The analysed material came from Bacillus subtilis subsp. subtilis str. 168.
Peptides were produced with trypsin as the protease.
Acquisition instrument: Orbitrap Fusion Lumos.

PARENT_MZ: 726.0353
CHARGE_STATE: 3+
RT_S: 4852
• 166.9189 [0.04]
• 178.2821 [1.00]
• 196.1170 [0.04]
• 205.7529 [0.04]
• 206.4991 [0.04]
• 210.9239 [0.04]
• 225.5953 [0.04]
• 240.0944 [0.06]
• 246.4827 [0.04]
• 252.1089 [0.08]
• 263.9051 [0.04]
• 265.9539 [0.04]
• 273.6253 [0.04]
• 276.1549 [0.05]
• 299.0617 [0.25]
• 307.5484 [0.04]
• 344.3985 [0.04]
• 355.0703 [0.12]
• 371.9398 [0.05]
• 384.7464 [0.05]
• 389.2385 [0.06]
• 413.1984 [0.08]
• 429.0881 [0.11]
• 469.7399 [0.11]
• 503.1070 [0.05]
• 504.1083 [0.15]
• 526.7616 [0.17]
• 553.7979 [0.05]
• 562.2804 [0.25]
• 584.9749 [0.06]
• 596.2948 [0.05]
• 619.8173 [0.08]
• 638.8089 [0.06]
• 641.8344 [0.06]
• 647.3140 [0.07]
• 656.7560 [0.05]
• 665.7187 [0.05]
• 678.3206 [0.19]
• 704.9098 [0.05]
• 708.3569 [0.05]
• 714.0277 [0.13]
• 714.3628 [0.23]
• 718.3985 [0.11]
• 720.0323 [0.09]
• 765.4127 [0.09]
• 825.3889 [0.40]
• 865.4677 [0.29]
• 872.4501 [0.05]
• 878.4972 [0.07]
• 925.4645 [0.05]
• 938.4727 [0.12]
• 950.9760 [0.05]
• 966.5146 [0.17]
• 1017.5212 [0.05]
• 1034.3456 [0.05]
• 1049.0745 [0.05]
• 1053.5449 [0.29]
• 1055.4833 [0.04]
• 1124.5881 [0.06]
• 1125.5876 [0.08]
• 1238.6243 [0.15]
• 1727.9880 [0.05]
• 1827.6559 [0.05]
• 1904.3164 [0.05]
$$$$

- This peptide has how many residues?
  Length: 19 residues.

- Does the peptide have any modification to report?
  No, nothing to report.

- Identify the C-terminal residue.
  K, that is, lysine.

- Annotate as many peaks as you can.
  276.1549 = y2, 389.2385 = y3, 718.3985 = y6, 865.4677 = y7, 966.5146 = y8, 1053.5449 = y9, 1124.5881 = y10, 1238.6243 = y11, 619.8173 = y11^2+, 252.1089 = b2, 678.3206 = b6, 825.3889 = b7, 413.1984 = b7^2+, 938.4727 = b8, 469.7399 = b8^2+, 526.7616 = b9^2+, 562.2804 = b10^2+, 950.9760 = b17^2+, 647.3140 = b12-H2O^2+, 720.0323 = parent-H2O^3+, 1125.5876 = y10 iso1

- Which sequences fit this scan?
  - HNPTIDFLNASTFSELIEK, 0.99

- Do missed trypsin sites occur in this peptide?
  The peptide contains none.

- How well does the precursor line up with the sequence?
  Compared with the calculated m/z (726.0355), the error amounts to -0.3 ppm.